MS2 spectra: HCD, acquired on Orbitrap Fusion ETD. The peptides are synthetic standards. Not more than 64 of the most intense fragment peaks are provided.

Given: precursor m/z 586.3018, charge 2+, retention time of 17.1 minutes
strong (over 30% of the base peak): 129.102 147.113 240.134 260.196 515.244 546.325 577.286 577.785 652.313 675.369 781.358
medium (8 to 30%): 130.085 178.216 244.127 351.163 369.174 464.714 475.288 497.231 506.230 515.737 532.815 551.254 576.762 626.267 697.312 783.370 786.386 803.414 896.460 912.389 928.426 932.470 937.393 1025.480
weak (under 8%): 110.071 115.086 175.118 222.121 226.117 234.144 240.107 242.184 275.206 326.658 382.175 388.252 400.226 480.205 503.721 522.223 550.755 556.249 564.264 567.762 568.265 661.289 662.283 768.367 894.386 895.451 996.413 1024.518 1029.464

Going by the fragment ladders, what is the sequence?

Precursor (2+) at m/z 586.3018: neutral mass 1170.589 Da.

y series, C-terminal end first, starting from the mass of water plus a proton (19.018):
y1 147.113: +128.095 = K
y2 260.196: +113.083 = L/I
y3 388.252: +128.056 = Q
y4 475.288: +87.036 = S
y5 546.325: +71.037 = A
y6 675.369: +129.044 = E
y7 803.414: +128.045 = Q
y8 932.470: +129.056 = E
Step from the last y ion to MH+: 239.13 = unidentified residues

The b-ion series, read from the N-terminus, with a start of 1.007 (one proton):
b 240.134: +239.127 = unidentified residues
b 369.174: +129.040 = E
b 497.231: +128.057 = Q
b 626.267: +129.036 = E
b 697.312: +71.045 = A
b 912.389: +215.077 = tentatively N + T, or Q + S, order unknown
b 1025.480: +113.091 = L/I
End of the b ladder to MH+ - H2O: 128.11 = K

These singly charged ions give only part of the sequence: <239.127>EQEASQLK. Mass does not tell L from I, so L stands for either.

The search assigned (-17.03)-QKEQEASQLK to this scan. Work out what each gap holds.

239.127 = (-17.03)-QK (calculated 239.127)
The whole peptide comes to 1170.588 Da, against 1170.589 measured.

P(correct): 0.99
Assignments: 147.11: y1+; 260.20: y2+; 388.25: y3+; 475.29: y4+; 546.33: y5+; 675.37: y6+; 803.41: y7+; 932.47: y8+; 240.13: b2+; 369.17: b3+; 497.23: b4+; 626.27: b5+; 697.31: b6+; 912.39: b8+; 1025.48: b9+; 129.10: y1-H2O+; 130.09: y1-NH3+; 242.18: y2-H2O+; 786.39: y7-NH3+; 222.12: b2-H2O+; 351.16: b3-H2O+; 480.21: b4-NH3+; 894.39: b8-H2O+; 577.29: prec-H2O++; 577.79: prec-NH3++; 515.24: int(KEQE)